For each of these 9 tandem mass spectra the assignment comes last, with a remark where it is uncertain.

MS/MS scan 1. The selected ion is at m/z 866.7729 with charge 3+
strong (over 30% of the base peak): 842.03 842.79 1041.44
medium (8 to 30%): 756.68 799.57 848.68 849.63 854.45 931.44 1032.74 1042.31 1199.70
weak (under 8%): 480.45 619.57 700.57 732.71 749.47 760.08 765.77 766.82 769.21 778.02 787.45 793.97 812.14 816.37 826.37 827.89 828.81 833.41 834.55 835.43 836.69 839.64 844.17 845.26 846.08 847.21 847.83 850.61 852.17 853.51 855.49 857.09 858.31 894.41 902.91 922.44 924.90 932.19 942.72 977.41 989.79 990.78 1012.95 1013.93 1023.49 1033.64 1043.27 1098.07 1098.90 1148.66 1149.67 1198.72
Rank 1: VTTTIGYGSPN(deam)KANSYSVHGSALGSK selected as M+1
Estimated confidence: possible
Next best: VTTTIGYGSPNKAN(deam)SYSVHGSALGSK selected as M+1 (unlikely)
Identified fragments, taking the likeliest candidate:
- 619.57: y7
- 756.68: y8
- 931.44: y19²⁺
- 942.72: y10
- 1032.74: y21-H2O²⁺
- 1041.44: y21²⁺

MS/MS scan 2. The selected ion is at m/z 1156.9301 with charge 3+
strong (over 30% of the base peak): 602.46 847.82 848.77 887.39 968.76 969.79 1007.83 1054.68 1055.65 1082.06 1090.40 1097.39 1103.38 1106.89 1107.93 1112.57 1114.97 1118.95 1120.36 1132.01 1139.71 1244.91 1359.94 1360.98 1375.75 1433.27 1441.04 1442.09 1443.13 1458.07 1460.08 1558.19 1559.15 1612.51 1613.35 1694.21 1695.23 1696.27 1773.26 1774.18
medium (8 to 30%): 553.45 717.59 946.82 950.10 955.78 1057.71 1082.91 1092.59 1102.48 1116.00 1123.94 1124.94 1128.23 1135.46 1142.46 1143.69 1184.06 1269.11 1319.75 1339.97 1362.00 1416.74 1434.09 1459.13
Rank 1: MNPLVSTLNLYDVVN(deam)TPGVTADVSHIDASAVVR
Estimated confidence: unlikely
Identified fragments:
- 602.46: y6
- 717.59: y7
- 847.82: y17²⁺
- 946.82: y19-H2O²⁺
- 955.78: y19²⁺
- 1054.68: y10 or y21²⁺
- 1269.11: y12
- 1339.97: y13
- 1441.04: y14
- 1442.09: y14 M+1
- 1458.07: y28²⁺
- 1612.51: y31²⁺
- 1694.21: y17
- 1695.23: y17 M+1

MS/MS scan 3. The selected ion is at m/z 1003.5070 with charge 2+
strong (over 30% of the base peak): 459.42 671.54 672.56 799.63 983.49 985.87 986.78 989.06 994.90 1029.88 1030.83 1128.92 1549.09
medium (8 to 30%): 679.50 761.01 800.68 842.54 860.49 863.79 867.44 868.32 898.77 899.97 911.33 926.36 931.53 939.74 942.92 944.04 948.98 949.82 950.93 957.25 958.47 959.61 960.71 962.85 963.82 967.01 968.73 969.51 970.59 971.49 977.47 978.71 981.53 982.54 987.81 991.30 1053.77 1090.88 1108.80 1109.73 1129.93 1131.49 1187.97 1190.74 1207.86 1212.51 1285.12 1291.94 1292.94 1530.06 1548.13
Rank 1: EGGLEQTYVMVKPDGVQR
Estimated confidence: probable
Molecular formula: C86H140N24O29S; Mass error: +2.8 ppm; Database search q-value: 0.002; Cleavage: one end was not made by the enzyme; Order not fixed by the main ion series: E1-T7, P13-D14, G15-R18
Identified fragments:
- 459.42: y4
- 671.54: y6
- 672.56: y6 M+1
- 799.63: y7
- 800.68: y7 M+1
- 860.49: b8-H2O
- 898.77: y8
- 899.97: y8 M+1
- 959.61: b9-H2O
- 994.90: precursor-H2O²⁺
- 1029.88: y9
- 1030.83: y9 M+1
- 1108.80: b10
- 1109.73: b10 M+1
- 1128.92: y10
- 1129.93: y10 M+1
- 1190.74: b11-NH3
- 1207.86: b11
- 1291.94: y11
- 1292.94: y11 M+1
- 1530.06: b14-H2O
- 1548.13: b14

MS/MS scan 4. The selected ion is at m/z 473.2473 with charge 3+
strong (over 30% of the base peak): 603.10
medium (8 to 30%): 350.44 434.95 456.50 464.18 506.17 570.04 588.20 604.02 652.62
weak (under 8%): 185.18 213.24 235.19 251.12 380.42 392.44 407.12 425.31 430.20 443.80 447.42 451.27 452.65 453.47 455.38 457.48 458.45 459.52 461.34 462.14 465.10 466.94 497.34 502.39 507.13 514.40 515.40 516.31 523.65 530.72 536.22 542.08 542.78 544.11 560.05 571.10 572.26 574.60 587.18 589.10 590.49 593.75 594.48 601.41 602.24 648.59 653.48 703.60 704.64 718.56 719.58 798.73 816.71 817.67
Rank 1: DYKVPDGKPQNR selected as M+1
Estimated confidence: probable
Molecular formula: C61H97N19O20; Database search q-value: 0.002; Order not fixed by the main ion series: K3-V4, G7-K8, P9-R12
Identified fragments:
- 350.44: y6²⁺
- 434.95: y11³⁺
- 456.50: y8²⁺
- 506.17: b4 or y9²⁺
- 514.40: y4
- 515.40: y4 M+1
- 570.04: y10²⁺
- 603.10: b5
- 604.02: b5 M+1

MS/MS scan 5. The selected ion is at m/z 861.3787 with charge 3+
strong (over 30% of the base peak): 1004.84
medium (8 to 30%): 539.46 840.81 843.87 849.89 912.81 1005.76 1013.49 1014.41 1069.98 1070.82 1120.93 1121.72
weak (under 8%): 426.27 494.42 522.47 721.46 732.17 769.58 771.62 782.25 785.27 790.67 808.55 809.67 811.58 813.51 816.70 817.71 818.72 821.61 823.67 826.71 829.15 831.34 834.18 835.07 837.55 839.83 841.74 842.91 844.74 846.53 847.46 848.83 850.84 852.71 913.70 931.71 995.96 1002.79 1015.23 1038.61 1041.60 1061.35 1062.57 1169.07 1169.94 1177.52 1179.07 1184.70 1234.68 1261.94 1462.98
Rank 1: DNLTLWTSDM(diox)QEEGAGEGKDEKP
Estimated confidence: unlikely
Next best: DNLTLW(diox)TSDMQEEGAGEGKDEKP (unlikely)
The doubt is over which residue is modified.
Identified fragments, taking the likeliest candidate:
- 426.27: b4-H2O
- 539.46: b5-H2O
- 1004.84: y18-H2O²⁺ or y18-NH3²⁺
- 1013.49: y18²⁺
- 1069.98: y19²⁺
- 1120.93: y20²⁺
- 1169.94: b21²⁺

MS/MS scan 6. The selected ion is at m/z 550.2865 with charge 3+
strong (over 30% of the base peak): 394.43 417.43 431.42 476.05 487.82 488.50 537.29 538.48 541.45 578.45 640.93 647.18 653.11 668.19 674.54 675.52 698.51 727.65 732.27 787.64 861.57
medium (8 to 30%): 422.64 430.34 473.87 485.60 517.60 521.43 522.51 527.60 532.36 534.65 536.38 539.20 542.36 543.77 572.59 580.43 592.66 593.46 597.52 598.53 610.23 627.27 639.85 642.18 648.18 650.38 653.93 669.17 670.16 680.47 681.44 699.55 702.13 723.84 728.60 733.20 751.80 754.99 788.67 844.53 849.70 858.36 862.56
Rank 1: unknown

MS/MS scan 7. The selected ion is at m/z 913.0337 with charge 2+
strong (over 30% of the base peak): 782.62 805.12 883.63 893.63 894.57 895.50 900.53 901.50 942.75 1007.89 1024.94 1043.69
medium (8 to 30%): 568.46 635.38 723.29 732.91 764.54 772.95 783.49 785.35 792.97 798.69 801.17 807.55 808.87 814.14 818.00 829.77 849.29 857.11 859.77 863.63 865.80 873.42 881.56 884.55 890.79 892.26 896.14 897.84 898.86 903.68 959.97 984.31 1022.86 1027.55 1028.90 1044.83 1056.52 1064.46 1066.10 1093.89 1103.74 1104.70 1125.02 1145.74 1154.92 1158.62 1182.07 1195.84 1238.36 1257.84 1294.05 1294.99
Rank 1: not identified

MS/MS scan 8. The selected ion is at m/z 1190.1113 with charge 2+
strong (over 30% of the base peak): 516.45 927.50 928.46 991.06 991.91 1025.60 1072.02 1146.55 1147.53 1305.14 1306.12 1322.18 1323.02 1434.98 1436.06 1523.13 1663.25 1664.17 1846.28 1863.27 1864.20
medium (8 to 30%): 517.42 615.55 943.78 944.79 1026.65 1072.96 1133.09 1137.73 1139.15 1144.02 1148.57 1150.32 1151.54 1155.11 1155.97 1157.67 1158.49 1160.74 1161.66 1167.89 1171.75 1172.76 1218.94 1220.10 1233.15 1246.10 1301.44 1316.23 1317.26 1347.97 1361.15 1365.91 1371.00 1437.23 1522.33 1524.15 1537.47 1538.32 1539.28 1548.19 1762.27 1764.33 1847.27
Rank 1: FNGALNVDISEFQTNLVPFPR selected as M+1
Estimated confidence: probable
Next best: FN(deam)GALNVDISEFQTNLVPFPR (unlikely)
The 1 Da shift has two readings: isotope or deamidation.
Molecular formula: C109H164N28O32; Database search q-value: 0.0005; Order not fixed by the main ion series: F1-N6, T14-L16, P18-R21
Identified fragments, taking the likeliest candidate:
- 516.45: y4
- 517.42: y4 M+1
- 615.55: y5
- 943.78: y8
- 944.79: b9
- 1072.02: y9
- 1072.96: y9 M+1
- 1160.74: b11
- 1161.66: b11 M+1
- 1218.94: y10
- 1347.97: y11
- 1434.98: y12
- 1548.19: y13
- 1663.25: y14
- 1664.17: y14 M+1
- 1762.27: y15
- 1764.33: b16
- 1863.27: b17
- 1864.20: b17 M+1

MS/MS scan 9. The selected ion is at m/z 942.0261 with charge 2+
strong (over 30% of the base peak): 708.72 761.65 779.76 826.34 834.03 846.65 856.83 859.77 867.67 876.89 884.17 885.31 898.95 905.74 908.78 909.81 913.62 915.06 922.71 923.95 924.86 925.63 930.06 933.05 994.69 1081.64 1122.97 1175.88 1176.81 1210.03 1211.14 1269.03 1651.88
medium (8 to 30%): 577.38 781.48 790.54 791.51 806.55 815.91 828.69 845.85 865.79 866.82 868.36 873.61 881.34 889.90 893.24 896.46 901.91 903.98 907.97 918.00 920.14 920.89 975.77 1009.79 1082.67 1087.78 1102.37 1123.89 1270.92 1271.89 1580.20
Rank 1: no peptide assigned

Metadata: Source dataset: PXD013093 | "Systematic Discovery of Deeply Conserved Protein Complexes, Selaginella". This sample is of Selaginella moellendorffii origin. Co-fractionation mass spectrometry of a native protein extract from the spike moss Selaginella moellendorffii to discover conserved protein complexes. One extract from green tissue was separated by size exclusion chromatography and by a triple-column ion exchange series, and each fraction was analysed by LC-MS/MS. Proteins were cut into peptides with trypsin. The instrument used was Orbitrap Fusion Lumos. The fragment scans are low resolution (about ±0.5 m/z).